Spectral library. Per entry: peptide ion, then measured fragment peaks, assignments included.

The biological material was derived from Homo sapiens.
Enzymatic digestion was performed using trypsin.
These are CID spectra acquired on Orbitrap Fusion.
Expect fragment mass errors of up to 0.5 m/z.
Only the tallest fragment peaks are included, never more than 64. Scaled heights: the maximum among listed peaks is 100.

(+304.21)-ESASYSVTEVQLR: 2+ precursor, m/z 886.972
• m/z=434.16, I=3 = b1+
• m/z=505.99, I=3
• m/z=511.37, I=2
• m/z=514.74, I=3
• m/z=515.34, I=3 = y4+
• m/z=521.76, I=2
• m/z=619.39, I=4
• m/z=625.16, I=2
• m/z=661.38, I=3 = b4-H2O+
• m/z=668.17, I=2
• m/z=679.25, I=100 = b4+
• m/z=685.22, I=3
• m/z=701.26, I=2
• m/z=705.80, I=3
• m/z=732.06, I=3
• m/z=736.40, I=3
• m/z=745.66, I=3
• m/z=766.09, I=4
• m/z=789.45, I=2
• m/z=806.61, I=5
• m/z=815.17, I=8
• m/z=815.84, I=8
• m/z=827.10, I=2
• m/z=837.67, I=2
• m/z=842.52, I=3 = b5+
• m/z=845.00, I=4
• m/z=854.39, I=4
• m/z=855.45, I=4
• m/z=856.32, I=3
• m/z=860.04, I=9
• m/z=862.96, I=3
• m/z=865.09, I=6
• m/z=865.85, I=6
• m/z=868.42, I=3
• m/z=869.26, I=5
• m/z=870.08, I=5
• m/z=871.73, I=5
• m/z=875.07, I=5
• m/z=877.74, I=10 = precursor-H2O++
• m/z=878.40, I=5
• m/z=900.28, I=4
• m/z=925.97, I=3
• m/z=931.57, I=2 = y8+
• m/z=933.84, I=18
• m/z=934.57, I=19
• m/z=962.37, I=2
• m/z=995.49, I=2
• m/z=1004.45, I=2
• m/z=1010.50, I=4 = b7-H2O+
• m/z=1018.20, I=37
• m/z=1019.18, I=5
• m/z=1028.50, I=3 = b7+
• m/z=1111.64, I=3 = b8-H2O+
• m/z=1160.57, I=2
• m/z=1181.77, I=4
• m/z=1251.78, I=3
• m/z=1339.76, I=6
• m/z=1543.82, I=3
• m/z=1613.89, I=8
• m/z=1614.95, I=6
• m/z=1615.82, I=4
• m/z=1616.83, I=6
• m/z=1617.77, I=7
• m/z=1618.88, I=7
Est. probability: 0.98

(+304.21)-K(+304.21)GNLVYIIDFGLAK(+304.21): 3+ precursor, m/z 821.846
• m/z=451.38, I=23 = y1+
• m/z=474.51, I=30
• m/z=522.36, I=28 = y2+
• m/z=531.14, I=42
• m/z=560.73, I=15
• m/z=638.57, I=25
• m/z=642.47, I=36 = b6++
• m/z=646.73, I=14
• m/z=647.57, I=15
• m/z=672.57, I=14 = y9++
• m/z=692.51, I=21 = y4+
• m/z=699.20, I=32 = b7++
• m/z=733.72, I=16
• m/z=755.75, I=30 = b8++
• m/z=761.44, I=29
• m/z=777.50, I=30 = b2-NH3+
• m/z=787.56, I=14
• m/z=794.73, I=18 = b2+
• m/z=796.70, I=22
• m/z=800.15, I=16
• m/z=804.35, I=27
• m/z=805.12, I=16
• m/z=805.88, I=43
• m/z=807.25, I=14
• m/z=809.03, I=28
• m/z=811.27, I=18
• m/z=813.06, I=26 = b9++
• m/z=813.67, I=43
• m/z=837.67, I=14
• m/z=872.39, I=22
• m/z=873.31, I=17
• m/z=877.65, I=21
• m/z=878.83, I=19
• m/z=881.76, I=17
• m/z=887.14, I=50
• m/z=887.95, I=25
• m/z=892.18, I=100
• m/z=909.30, I=20
• m/z=913.90, I=56
• m/z=914.83, I=52
• m/z=915.78, I=52
• m/z=930.63, I=16
• m/z=934.77, I=39
• m/z=938.57, I=90
• m/z=939.46, I=59
• m/z=954.27, I=29
• m/z=955.74, I=26
• m/z=962.78, I=33
• m/z=963.57, I=15
• m/z=965.40, I=16
• m/z=967.24, I=43
• m/z=971.91, I=50 = b12++
• m/z=972.73, I=25
• m/z=988.21, I=18
• m/z=989.28, I=50
• m/z=995.51, I=17
• m/z=998.19, I=15
• m/z=1003.97, I=15
• m/z=1007.44, I=33 = b13++
• m/z=1024.16, I=15
• m/z=1037.68, I=14
• m/z=1067.38, I=20
• m/z=1153.95, I=18
• m/z=1154.85, I=31
Est. probability: 0.95

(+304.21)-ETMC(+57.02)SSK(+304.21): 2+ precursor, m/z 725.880
• m/z=305.18, I=10
• m/z=420.11, I=8
• m/z=434.28, I=36 = b1+
• m/z=451.31, I=16 = y1+
• m/z=535.40, I=12 = b2+
• m/z=538.44, I=17 = y2+
• m/z=548.55, I=8
• m/z=551.20, I=16
• m/z=581.21, I=8
• m/z=625.43, I=25 = y3+
• m/z=646.34, I=10
• m/z=648.51, I=11
• m/z=649.23, I=8
• m/z=662.11, I=10
• m/z=666.27, I=18 = b3+
• m/z=667.15, I=11
• m/z=677.62, I=24
• m/z=680.58, I=10
• m/z=682.33, I=8
• m/z=685.21, I=9
• m/z=690.09, I=28
• m/z=691.03, I=12
• m/z=693.96, I=18
• m/z=697.32, I=8
• m/z=698.62, I=8
• m/z=699.66, I=24
• m/z=703.67, I=17
• m/z=704.84, I=31
• m/z=707.56, I=29
• m/z=708.48, I=25
• m/z=710.21, I=14
• m/z=711.01, I=15
• m/z=713.16, I=40
• m/z=714.38, I=10
• m/z=715.12, I=9
• m/z=716.38, I=13
• m/z=717.06, I=100 = precursor-H2O++
• m/z=718.23, I=15
• m/z=766.00, I=13
• m/z=773.47, I=17
• m/z=785.43, I=26 = y4+
• m/z=826.55, I=16 = b4+
• m/z=851.59, I=8
• m/z=914.65, I=11
• m/z=916.53, I=25 = y5+
• m/z=932.54, I=9
• m/z=1000.58, I=18 = b6+ or y6-NH3+
• m/z=1001.71, I=11
• m/z=1008.63, I=11
• m/z=1009.43, I=14
• m/z=1010.31, I=31
• m/z=1017.56, I=38 = y6+
• m/z=1018.52, I=13 = y6+ M+1
• m/z=1219.59, I=8
• m/z=1221.74, I=23
• m/z=1222.67, I=15
• m/z=1290.70, I=17
• m/z=1291.70, I=77
• m/z=1292.70, I=59
• m/z=1293.71, I=63
• m/z=1294.75, I=93
• m/z=1295.69, I=100
• m/z=1296.74, I=85
• m/z=1297.72, I=23
Est. probability: 0.99

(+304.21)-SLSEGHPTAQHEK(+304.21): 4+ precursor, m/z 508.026
• m/z=323.22, I=6
• m/z=359.38, I=11
• m/z=362.22, I=10
• m/z=372.17, I=6
• m/z=376.33, I=6
• m/z=417.86, I=7
• m/z=437.04, I=22
• m/z=443.11, I=7
• m/z=444.21, I=25
• m/z=444.97, I=13
• m/z=447.65, I=13
• m/z=451.33, I=31 = y1+
• m/z=452.32, I=7 = y1+ M+1
• m/z=458.43, I=43 = b6++
• m/z=470.25, I=6
• m/z=474.62, I=10
• m/z=475.51, I=14
• m/z=476.48, I=7
• m/z=477.51, I=6
• m/z=478.54, I=7
• m/z=484.13, I=30 = b11+++
• m/z=485.17, I=16
• m/z=486.92, I=11
• m/z=488.53, I=6
• m/z=490.34, I=24
• m/z=493.11, I=9
• m/z=494.39, I=13
• m/z=497.21, I=6
• m/z=498.73, I=16
• m/z=499.39, I=26
• m/z=501.21, I=41
• m/z=502.10, I=11
• m/z=519.29, I=8
• m/z=527.21, I=42 = b12+++
• m/z=529.52, I=11
• m/z=533.18, I=12
• m/z=537.67, I=7
• m/z=549.03, I=16
• m/z=550.20, I=7
• m/z=558.00, I=100 = y7++
• m/z=558.92, I=11
• m/z=567.46, I=13
• m/z=569.90, I=10
• m/z=580.37, I=19 = y2+
• m/z=590.61, I=9
• m/z=592.49, I=9 = b3+
• m/z=595.65, I=7
• m/z=596.49, I=51
• m/z=619.96, I=6
• m/z=622.41, I=12
• m/z=623.69, I=6
• m/z=624.83, I=24
• m/z=625.71, I=21
• m/z=626.38, I=10 = y8++
• m/z=628.11, I=19
• m/z=633.51, I=12
• m/z=639.43, I=11
• m/z=656.82, I=25 = b10++
• m/z=657.46, I=30
• m/z=672.39, I=11
• m/z=721.44, I=13 = b4+
• m/z=726.07, I=7
• m/z=778.51, I=14 = b5+
• m/z=779.41, I=6 = b5+ M+1
Est. probability: 0.85